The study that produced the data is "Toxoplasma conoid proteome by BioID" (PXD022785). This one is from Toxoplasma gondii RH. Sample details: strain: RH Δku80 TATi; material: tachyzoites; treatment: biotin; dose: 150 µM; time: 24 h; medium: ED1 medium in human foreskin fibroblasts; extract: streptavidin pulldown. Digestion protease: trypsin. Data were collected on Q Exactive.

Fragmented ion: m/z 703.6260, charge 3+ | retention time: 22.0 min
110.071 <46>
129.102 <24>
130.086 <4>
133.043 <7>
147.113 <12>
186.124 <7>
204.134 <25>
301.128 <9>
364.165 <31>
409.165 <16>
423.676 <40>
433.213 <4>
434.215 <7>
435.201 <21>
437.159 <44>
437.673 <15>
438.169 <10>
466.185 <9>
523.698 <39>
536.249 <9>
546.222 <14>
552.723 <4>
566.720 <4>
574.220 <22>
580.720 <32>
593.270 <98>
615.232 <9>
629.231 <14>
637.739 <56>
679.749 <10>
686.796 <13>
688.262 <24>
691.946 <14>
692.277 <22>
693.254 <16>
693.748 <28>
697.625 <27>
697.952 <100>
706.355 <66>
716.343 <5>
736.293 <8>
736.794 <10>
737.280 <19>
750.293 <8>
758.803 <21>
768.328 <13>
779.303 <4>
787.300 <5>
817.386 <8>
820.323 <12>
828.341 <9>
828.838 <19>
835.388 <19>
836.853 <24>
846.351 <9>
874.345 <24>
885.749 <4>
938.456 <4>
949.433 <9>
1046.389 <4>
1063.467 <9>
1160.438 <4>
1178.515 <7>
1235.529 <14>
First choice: C(+39.99)GVHHYHGDNNELGTAC(+57.02)GK (favoured, 70%)
Measured neutral mass: 2107.856 Da
Ions assigned:
* 110.07 = imm(H)
* 129.10 = y1-H2O
* 130.09 = y1-NH3
* 133.04 = imm(C(cam))
* 147.11 = y1
* 186.12 = y2-H2O
* 204.13 = y2
* 301.13 = internal HY
* 364.17 = y3
* 409.17 = a4
* 435.20 = y4
* 437.16 = b4
* 437.67 = b7^2+
* 466.19 = b8^2+
* 523.70 = b9^2+
* 536.25 = y5
* 546.22 = a5
* 574.22 = b5
* 580.72 = b10^2+
* 593.27 = y6
* 629.23 = b11-NH3^2+
* 637.74 = b11^2+
* 686.80 = y13^2+
* 693.25 = b12-H2O^2+
* 693.75 = b12-NH3^2+
* 697.63 = precursor-H2O^3+
* 697.95 = precursor-NH3^3+
* 706.36 = y7
* 737.28 = b6
* 750.29 = b13-NH3^2+
* 758.80 = b13^2+
* 768.33 = y14^2+
* 817.39 = y8-H2O
* 828.34 = y15-NH3^2+
* 828.84 = b15-H2O^2+
* 835.39 = y8
* 836.85 = y15^2+
* 874.35 = b7
* 949.43 = y9
* 1046.39 = b9
* 1160.44 = b10
* 1178.52 = y11
* 1235.53 = y12